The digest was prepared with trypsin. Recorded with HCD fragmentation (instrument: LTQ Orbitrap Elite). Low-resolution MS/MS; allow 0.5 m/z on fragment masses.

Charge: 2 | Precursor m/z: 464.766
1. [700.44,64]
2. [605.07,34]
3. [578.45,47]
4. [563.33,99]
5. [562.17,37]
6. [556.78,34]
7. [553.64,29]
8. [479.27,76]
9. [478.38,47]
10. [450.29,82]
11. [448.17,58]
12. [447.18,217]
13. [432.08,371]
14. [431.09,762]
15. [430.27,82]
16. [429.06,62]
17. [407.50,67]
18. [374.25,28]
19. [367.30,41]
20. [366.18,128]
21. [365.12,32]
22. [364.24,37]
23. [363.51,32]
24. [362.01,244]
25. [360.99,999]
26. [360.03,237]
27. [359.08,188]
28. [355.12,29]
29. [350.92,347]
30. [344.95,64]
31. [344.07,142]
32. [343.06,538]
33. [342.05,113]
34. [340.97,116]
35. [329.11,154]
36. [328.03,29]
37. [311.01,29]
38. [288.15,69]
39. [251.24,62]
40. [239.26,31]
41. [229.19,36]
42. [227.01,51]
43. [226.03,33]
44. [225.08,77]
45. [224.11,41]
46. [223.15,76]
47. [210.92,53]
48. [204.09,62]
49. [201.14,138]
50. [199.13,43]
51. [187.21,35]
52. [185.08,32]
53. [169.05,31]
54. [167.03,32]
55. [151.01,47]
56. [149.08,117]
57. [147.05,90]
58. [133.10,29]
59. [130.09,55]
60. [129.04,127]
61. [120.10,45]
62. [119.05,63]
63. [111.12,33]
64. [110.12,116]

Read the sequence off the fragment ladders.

The neutral mass of the precursor (m/z 464.766, 2+) is 927.517 Da.

Start at 19.018 (water plus a proton) and follow the y series from the C-terminus:
y1 147.05: +128.03 = K/Q
y2 204.09: +57.04 = G
y4 450.29: +246.20 = a gap that could be D + M, or F + V, or M(+15.99) + V
y5 563.33: +113.04 = L/I
y6 700.44: +137.11 = H
Subtract the last y ion from the whole peptide (MH+): 228.08 = a gap that could be D + L/I, or E + V, or M + P, or N + N

In the b series, reading runs from the N-terminus and begins at a proton (1.007):
b2 229.19: +228.18 = a gap that could be D + L/I, or E + V, or M + P, or N + N
b3 366.18: +136.99 = H
b4 479.27: +113.09 = L/I
b5 578.45: +99.18 = V
Final b -> MH+ less water: 332.06 = a gap that this step does not resolve

From b 578.45, y 204.09 and the neutral mass: 146.99 = F

Reading, N- to C-terminus: <228.18>HLVFG(K/Q) (unresolved stretches are given as masses). L is written for L/I.

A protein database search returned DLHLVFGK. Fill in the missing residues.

228.18 = DL (calculated 228.111)
Total: 927.518 Da calculated, 927.517 Da from the precursor.

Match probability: 99%
Fragment annotation: 147.05 -> y1, 204.09 -> y2, 450.29 -> y4, 563.33 -> y5, 700.44 -> y6, 350.92 -> y6(2+), 229.19 -> b2, 366.18 -> b3, 479.27 -> b4, 578.45 -> b5, 129.04 -> y1-18, 201.14 -> a2, 110.12 -> H immonium, 367.30 -> b3 iso1